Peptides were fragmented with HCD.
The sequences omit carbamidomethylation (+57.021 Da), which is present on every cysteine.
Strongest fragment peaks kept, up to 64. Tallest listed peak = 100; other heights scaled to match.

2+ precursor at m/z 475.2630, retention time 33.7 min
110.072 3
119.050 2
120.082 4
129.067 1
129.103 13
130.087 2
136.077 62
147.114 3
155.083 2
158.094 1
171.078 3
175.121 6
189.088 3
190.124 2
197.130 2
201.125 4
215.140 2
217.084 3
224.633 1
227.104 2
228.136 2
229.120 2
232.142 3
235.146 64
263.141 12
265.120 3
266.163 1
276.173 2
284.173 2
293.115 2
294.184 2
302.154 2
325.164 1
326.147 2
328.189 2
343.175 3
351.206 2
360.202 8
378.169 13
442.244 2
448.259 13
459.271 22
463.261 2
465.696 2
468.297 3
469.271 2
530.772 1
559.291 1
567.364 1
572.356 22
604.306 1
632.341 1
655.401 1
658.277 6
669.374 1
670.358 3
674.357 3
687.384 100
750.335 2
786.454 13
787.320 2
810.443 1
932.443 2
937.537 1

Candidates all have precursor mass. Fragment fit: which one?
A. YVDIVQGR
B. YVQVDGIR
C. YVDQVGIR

YVDIVQGR, listed as A.

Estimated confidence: very strong
Ions assigned: {"y1": 175.121, "y2": 232.142, "y3": 360.202, "y4": 459.271, "y5": 572.356, "y6": 687.384, "y7": 786.454, "b2": 263.141, "b3": 378.169, "y1-NH3": 158.094, "y3-NH3": 343.175, "y4-NH3": 442.244, "y6-H2O": 669.374, "y6-NH3": 670.358, "a2": 235.146, "int DI-CO": 201.125, "int VQ": 228.136, "int DI": 229.120, "int VDI": 328.189, "immonium Y": 136.077}